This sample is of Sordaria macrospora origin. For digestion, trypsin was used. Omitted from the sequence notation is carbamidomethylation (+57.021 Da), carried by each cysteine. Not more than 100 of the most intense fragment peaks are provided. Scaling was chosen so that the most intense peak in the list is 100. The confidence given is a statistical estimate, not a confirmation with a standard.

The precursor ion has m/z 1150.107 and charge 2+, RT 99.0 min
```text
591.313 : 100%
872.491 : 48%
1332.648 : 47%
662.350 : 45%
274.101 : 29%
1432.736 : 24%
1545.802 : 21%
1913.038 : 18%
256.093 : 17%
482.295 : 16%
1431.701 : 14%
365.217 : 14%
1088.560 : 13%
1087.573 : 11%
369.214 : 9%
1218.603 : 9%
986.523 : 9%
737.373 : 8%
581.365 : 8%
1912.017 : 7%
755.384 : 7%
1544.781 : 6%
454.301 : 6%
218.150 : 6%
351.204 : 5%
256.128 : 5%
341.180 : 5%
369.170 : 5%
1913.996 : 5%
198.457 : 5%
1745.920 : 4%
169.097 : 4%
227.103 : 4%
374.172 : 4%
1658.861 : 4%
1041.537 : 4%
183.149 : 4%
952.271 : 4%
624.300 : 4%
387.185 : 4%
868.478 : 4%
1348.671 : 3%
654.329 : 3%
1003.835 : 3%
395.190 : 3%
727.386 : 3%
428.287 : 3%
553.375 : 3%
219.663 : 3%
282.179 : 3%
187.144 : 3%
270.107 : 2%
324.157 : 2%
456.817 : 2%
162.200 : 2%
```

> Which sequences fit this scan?
GDTLPASLLVNMTNPIAPEFAK (near certain, 99%)

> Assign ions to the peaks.
169.097 → internal PA
218.150 → y2
227.103 → internal PE
256.093 → b3-H2O
256.128 → internal PAS
274.101 → b3
282.179 → internal LPA
365.217 → y3
369.170 → b4-H2O
369.214 → internal LPAS
374.172 → internal PEF
387.185 → b4
482.295 → internal PASLL
581.365 → internal PASLLV
591.313 → y5
624.300 → b7-H2O
662.350 → y6
737.373 → b8-H2O
755.384 → b8
868.478 → b9
872.491 → y8
986.523 → y9
1087.573 → y10
1218.603 → y11
1332.648 → y12
1913.038 → y18

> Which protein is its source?
Guanine nucleotide exchange factor synembryn (SMACR_04831, A0A8S8ZYK4), residues 325 to 346.

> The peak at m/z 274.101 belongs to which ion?
m/z 274.101 is due to b3, that is, the first 3 residues (GDT), charge 1+.